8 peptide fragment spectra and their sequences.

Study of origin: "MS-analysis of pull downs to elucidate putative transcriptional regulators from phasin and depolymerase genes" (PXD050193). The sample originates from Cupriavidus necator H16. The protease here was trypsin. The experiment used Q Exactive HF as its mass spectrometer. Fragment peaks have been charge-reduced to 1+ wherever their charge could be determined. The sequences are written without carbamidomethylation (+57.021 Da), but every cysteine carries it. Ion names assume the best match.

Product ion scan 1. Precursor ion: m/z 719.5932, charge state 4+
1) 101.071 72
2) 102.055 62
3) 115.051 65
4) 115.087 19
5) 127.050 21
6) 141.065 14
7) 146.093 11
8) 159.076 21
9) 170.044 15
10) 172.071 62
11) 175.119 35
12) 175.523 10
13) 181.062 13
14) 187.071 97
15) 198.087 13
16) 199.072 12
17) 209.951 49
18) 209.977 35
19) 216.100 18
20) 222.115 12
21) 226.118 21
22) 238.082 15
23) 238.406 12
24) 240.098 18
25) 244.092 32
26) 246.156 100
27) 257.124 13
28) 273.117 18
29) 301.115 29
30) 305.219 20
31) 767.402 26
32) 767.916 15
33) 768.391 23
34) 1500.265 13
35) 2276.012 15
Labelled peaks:
  175.119 y1
  246.156 y2
  768.391 y7
  767.402 y13²⁺
  115.051 b2
  172.071 b3
  301.115 b4
  2276.012 b22
  273.117 a4
  244.092 int GGE
  101.071 imm. Q
  102.055 imm. E
Best candidate: GGGEGDGRGQQQSQPQQQQRPAQPEAR
Confidence: 90%
Lower-ranked matches: none

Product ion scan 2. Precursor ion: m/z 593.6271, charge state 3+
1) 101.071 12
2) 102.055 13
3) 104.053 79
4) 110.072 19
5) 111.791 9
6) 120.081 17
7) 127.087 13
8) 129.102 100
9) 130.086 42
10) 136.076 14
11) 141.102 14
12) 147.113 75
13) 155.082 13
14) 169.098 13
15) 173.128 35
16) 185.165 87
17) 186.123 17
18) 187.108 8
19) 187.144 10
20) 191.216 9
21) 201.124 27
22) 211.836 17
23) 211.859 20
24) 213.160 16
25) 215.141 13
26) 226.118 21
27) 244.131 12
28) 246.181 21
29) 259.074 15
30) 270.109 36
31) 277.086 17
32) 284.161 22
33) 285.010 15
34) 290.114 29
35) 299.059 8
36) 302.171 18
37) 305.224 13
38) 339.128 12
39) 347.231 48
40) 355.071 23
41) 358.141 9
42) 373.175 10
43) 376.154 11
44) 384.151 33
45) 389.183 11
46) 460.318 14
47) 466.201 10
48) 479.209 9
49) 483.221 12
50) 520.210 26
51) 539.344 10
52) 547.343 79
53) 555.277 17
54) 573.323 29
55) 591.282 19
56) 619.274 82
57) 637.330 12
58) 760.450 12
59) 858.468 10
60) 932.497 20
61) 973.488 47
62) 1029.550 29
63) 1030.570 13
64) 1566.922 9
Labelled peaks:
  147.113 y1
  246.181 y2
  347.231 y3
  460.318 y4
  547.343 y5
  760.450 y7
  932.497 y9
  1029.550 y10
  244.131 b2
  373.175 b3
  520.210 b4
  619.274 b5
  129.102 y1-H2O
  130.086 y1-NH3
  858.468 y8-NH3
  226.118 b2-H2O
  555.277 b5-CH4SO
  591.282 a5
  270.109 int PGD
  284.161 int SIT-H2O
  302.171 int SIT
  358.141 int EM(+15.99)V-H2O
  376.154 int EM(+15.99)V
  384.151 int PGDN
  483.221 int PGDNV
  102.055 imm. E
  104.053 imm. M
Best candidate: DKEM(+15.99)VMPGDNVSITVK
Confidence: 99%
Lower-ranked matches: none

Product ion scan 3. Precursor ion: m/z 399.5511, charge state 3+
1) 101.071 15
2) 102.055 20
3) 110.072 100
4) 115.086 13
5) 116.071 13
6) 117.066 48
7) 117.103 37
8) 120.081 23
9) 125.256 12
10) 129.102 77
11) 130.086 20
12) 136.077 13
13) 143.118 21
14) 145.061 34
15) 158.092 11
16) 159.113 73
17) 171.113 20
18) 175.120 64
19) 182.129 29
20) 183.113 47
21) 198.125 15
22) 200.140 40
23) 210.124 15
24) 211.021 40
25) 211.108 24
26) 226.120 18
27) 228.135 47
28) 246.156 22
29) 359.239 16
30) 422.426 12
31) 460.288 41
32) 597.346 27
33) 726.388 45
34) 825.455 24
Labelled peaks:
  175.120 y1
  246.156 y2
  359.239 y3
  460.288 y4
  597.346 y5
  726.388 y6
  825.455 y7
  145.061 b2
  158.092 y1-NH3
  226.120 b3-H2O
  117.066 a2
  200.140 int VQ-CO
  228.135 int VQ
  101.071 imm. Q
  102.055 imm. E
  110.072 imm. H
Best candidate: GSVQVEHTLAR
Confidence: 99%
Lower-ranked matches: none

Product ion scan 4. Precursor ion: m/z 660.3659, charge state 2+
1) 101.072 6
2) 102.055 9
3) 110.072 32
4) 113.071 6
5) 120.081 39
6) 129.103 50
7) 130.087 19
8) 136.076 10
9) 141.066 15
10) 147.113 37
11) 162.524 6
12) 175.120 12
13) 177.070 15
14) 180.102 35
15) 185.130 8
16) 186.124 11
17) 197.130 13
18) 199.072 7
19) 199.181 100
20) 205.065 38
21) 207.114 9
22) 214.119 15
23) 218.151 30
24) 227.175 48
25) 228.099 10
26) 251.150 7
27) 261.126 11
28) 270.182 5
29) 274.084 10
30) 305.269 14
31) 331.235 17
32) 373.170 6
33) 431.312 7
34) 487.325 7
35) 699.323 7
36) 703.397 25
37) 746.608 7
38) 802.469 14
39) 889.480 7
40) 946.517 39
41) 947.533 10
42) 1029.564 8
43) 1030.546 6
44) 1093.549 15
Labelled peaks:
  147.113 y1
  218.151 y2
  331.235 y3
  487.325 y5
  703.397 y7
  802.469 y8
  946.517 y10
  1093.549 y11
  227.175 b2
  129.103 y1-H2O
  130.087 y1-NH3
  1029.564 y11-CH4SO
  199.181 a2
  177.070 int M(+15.99)G-CO
  185.130 int LA
  205.065 int M(+15.99)G
  261.126 int LM(+15.99)
  270.182 int GVL
  373.170 int VSEG
  102.055 imm. E
Best candidate: LLM(+15.99)GSVSEGVLAK
Confidence: 99%
Lower-ranked matches: none

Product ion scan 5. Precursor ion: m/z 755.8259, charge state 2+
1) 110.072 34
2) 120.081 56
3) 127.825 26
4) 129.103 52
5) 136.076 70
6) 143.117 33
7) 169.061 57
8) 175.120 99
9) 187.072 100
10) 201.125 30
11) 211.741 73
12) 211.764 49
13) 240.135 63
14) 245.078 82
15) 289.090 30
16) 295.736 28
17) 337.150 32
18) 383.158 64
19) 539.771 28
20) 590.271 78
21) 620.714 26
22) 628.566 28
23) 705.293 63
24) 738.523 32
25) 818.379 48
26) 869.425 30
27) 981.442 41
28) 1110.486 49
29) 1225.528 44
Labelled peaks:
  175.120 y1
  590.271 y5
  705.293 y6
  818.379 y7
  981.442 y8
  1110.486 y9
  1225.528 y10
  187.072 b2
  169.061 b2-H2O
  383.158 b4-H2O
  245.078 int DE
  136.076 imm. Y
Best candidate: EGVDEYIDGWGDR
Confidence: 99%
Lower-ranked matches: none

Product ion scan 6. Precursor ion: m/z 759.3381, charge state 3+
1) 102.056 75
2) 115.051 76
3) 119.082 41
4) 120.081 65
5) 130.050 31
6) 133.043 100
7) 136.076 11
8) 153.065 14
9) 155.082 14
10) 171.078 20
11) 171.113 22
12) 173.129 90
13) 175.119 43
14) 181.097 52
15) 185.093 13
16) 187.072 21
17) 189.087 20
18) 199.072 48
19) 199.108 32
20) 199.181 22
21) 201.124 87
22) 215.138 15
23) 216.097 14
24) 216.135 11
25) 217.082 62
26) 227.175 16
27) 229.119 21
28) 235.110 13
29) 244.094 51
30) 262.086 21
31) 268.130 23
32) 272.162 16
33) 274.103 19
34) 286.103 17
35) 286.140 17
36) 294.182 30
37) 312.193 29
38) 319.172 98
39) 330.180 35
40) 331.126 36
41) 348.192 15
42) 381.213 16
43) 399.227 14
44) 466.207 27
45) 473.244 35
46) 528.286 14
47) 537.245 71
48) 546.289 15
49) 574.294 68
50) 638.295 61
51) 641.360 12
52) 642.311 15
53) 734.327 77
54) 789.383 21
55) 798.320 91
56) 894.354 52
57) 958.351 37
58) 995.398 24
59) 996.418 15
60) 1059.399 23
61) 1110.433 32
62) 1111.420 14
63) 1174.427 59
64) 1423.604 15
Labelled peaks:
  175.119 y1
  319.172 y3
  466.207 y4
  537.245 y5
  638.295 y6
  798.320 y7
  958.351 y8
  1059.399 y9
  1174.427 y10
  115.051 b2
  244.094 b3
  331.126 b4
  642.311 b7
  789.383 b8
  473.244 y5-CH4SO
  574.294 y6-CH4SO
  734.327 y7-CH4SO
  894.354 y8-CH4SO
  995.398 y9-CH4SO
  1110.433 y10-CH4SO
  216.097 a3
  268.130 int SPT-H2O
  274.103 int GES
  286.140 int SPT
  294.182 int PTL-H2O
  312.193 int PTL
  330.180 int LFS-H2O
  348.192 int LFS
  399.227 int SPTL
  546.289 int PTLFS
  102.056 imm. E
  120.081 imm. F
  133.043 imm. C(cam)
Best candidate: GGESPTLFSLLDTCCTAM(+15.99)GSR
Confidence: 99%
Lower-ranked matches: none

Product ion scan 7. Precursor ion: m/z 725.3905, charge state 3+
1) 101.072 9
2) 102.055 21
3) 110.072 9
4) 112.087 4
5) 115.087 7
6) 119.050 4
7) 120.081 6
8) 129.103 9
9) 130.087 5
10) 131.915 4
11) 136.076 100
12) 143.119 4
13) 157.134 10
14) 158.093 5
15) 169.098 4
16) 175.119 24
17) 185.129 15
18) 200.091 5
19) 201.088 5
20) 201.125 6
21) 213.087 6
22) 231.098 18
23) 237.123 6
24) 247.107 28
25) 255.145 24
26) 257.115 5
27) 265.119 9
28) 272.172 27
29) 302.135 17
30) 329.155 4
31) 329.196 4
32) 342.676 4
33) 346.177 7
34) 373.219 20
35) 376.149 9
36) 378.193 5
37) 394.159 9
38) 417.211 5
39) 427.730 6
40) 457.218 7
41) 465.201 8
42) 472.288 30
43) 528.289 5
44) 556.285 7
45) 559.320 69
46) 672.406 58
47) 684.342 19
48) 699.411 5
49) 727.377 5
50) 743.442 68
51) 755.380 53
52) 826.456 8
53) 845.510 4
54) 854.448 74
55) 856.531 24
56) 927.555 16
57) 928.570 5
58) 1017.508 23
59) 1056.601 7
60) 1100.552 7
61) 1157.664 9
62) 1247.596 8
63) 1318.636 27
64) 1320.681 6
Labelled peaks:
  175.119 y1
  272.172 y2
  373.219 y3
  472.288 y4
  559.320 y5
  672.406 y6
  743.442 y7
  856.531 y8
  927.555 y9
  1056.601 y10
  1157.664 y11
  329.155 b3
  457.218 b4
  556.285 b5
  684.342 b6
  342.676 b6²⁺
  755.380 b7
  378.193 b7²⁺
  854.448 b8
  427.730 b8²⁺
  1017.508 b9
  1247.596 b11
  1318.636 b12
  158.093 y1-NH3
  255.145 y2-NH3
  1100.552 b10-H2O
  528.289 a5
  826.456 a8
  157.134 int AL-CO
  185.129 int AL
  201.088 int EA
  201.125 int IS
  213.087 int TE-H2O
  231.098 int TE
  237.123 int YT-CO
  247.107 int YT-H2O
  265.119 int YT
  302.135 int TEA
  376.149 int YTE-H2O
  394.159 int YTE
  465.201 int YTEA
  101.072 imm. Q
  102.055 imm. E
  112.087 imm. R-NH3
  136.076 imm. Y
Best candidate: RGDQVQAVYTEALAISVTPR
Confidence: 99%
Lower-ranked matches: none

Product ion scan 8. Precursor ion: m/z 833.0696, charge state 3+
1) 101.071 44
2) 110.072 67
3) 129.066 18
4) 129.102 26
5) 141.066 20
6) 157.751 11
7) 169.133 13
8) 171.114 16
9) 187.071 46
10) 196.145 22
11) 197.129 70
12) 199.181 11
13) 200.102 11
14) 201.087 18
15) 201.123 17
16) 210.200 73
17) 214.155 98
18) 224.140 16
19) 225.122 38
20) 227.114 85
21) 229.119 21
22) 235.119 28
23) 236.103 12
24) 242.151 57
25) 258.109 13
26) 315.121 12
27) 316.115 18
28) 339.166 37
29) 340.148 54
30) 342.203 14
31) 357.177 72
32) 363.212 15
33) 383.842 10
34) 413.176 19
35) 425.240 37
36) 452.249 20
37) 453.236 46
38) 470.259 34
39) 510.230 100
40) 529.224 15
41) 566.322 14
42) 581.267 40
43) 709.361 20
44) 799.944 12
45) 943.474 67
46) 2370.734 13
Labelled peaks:
  227.114 y2
  413.176 y4
  510.230 y5
  581.267 y6
  709.361 y7
  943.474 y9
  242.151 b2
  357.177 b3
  470.259 b4
  224.140 b2-H2O
  225.122 b2-NH3
  339.166 b3-H2O
  340.148 b3-NH3
  452.249 b4-H2O
  453.236 b4-NH3
  566.322 b5-NH3
  101.071 a1
  214.155 a2
  171.114 int LG
  187.071 int GE
  200.102 int AQ
  201.087 int EA
  201.123 int LD-CO
  229.119 int LD
  235.119 int PH
  316.115 int GEE
  342.203 int LDL
  363.212 int PHK
  110.072 imm. H
Best candidate: QLDLLGEEAAAQDAEPHKAPGEHA
Confidence: 90%
Lower-ranked matches: none